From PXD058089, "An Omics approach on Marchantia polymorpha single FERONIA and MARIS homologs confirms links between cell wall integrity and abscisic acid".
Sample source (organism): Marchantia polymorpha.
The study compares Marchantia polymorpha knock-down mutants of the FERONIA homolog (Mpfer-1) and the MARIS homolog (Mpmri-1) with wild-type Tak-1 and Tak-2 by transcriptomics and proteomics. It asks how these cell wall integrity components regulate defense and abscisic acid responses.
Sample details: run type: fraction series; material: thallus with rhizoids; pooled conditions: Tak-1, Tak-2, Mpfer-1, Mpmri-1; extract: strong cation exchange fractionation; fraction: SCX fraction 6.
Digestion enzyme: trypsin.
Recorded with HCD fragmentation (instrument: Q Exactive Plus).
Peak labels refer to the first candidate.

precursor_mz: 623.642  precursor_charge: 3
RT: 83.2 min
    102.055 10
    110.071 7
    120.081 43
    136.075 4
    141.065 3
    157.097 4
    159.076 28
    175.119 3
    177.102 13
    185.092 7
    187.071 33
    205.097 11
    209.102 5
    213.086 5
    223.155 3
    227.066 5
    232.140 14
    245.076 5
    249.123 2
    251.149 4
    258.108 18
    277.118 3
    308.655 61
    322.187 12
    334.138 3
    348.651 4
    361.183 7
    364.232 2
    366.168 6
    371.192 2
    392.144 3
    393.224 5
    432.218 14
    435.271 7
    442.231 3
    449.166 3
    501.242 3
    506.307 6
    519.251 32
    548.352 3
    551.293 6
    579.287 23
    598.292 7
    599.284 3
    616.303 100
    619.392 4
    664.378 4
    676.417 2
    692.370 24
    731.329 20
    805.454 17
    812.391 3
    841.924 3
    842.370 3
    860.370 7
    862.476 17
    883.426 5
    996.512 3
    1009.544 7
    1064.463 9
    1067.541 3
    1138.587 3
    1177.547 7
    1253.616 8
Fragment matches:
ion	m/z
y6	616.303
y6 2+	308.655
immonium F	120.081
b2	187.071
y5	519.251
a2	159.076
b7	692.370
b6	579.287
y7	731.329
b3	258.108
b8	805.454
b9	862.476
y2	232.140
y4	432.218
int GF-CO	177.102
int LAH	322.187
int GF	205.097
immonium E	102.055
y10	1064.463
b12	1253.616
y3	361.183
int PS	185.092
y8	860.370
y11	1177.547
y6-H2O	598.292
int LAHI	435.271
b10	1009.544
immonium H	110.071
y7 2+	366.168
a6	551.293
int DP	213.086
int ALAH	393.224
int ED-H2O	227.066
int AH	209.102
int ED	245.076
int PS-CO	157.097
a7	664.378
int HI	251.149
int FED	392.144
y1	175.119
b11	1138.587
int GFED	449.166
int FE	277.118
int GFE	334.138
int HI-CO	223.155
b5	442.231
y8-H2O	842.370
y5-H2O	501.242
y16 2+	841.924
int FE-CO	249.123
int HII	364.232
b4	371.192
Rank 1: DAALAHIIGFEDPSAEGR - 99%
Explained intensity: 94%
Backbone bonds with an ion: 16 of 17
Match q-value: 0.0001
Observed mass: 1867.904 Da